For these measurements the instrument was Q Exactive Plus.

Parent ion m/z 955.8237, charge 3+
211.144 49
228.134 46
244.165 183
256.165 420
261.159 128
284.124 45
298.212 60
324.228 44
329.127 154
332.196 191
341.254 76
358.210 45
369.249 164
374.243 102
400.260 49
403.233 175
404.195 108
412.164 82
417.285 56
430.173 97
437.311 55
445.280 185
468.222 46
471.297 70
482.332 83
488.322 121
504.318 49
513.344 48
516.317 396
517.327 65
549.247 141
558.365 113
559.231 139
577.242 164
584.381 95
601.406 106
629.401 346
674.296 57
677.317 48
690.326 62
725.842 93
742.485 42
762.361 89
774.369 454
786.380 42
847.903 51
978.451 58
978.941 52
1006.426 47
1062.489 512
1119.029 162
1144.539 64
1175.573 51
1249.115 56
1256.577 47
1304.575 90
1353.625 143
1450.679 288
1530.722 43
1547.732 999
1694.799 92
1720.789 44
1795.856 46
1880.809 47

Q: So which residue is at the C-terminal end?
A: Lysine, symbol K.

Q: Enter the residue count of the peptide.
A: Number of residues: 25.

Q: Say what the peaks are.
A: 1547.732 [y13]; 1062.489 [y18(2+)]; 774.369 [y13(2+)]; 256.165 [b3]; 516.317 [b5]; 629.401 [b6]; 1450.679 [y12]; 332.196 [int(ALF)]; 445.280 [int(IALF)]; 244.165 [y2]; 577.242 [int(PAC(+57.02)TF)]; 369.249 [b4]; 1119.029 [y19(2+)]; 329.127 [int(PAC(+57.02))]; 1353.625 [y11]; 261.159 [int(LF)]; 488.322 [a5]; 404.195 [y3]; 601.406 [a6]; 374.243 [int(LFL)]; 430.173 [int(PAC(+57.02)T)]; 725.842 [y12(2+)]; 1694.799 [y14]; 762.361 [y6]; 341.254 [a4]; 471.297 [int(FLLP)]; 517.327 [b5 13C]; 298.212 [int(IAL)]; 978.451 [y16(2+)]; 674.296 [int(PAC(+57.02)TFP)]; 1249.115 [y21(2+)]; 978.941 [y16(2+) 13C]; 847.903 [y14(2+)]; 1175.573 [y20(2+)]; 211.144 [int(LP)]; 677.317 [y11(2+)]; 1256.577 [y10]; 1006.426 [y8]; 1795.856 [y15]; 324.228 [int(LLP)]; 742.485 [b7]

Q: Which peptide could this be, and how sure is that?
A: AIALFLLPAC(+57.02)TFPPPHLEDNMLC(+57.02)PK
Confidence: 99%
Not ruled out: none

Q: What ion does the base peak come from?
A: m/z 1547.732, ion y13, the last 13 residues (PPPHLEDNMLCPK), charge 1+.

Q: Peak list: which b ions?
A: b3, b4, b5, b6 and b7.

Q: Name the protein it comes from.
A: Developmental pluripotency-associated protein 4 (Dppa4, Q8CCG4), residues 258 to 282.

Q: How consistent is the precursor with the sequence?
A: Using the theoretical m/z of 955.8215, one obtains an error of +2.3 ppm.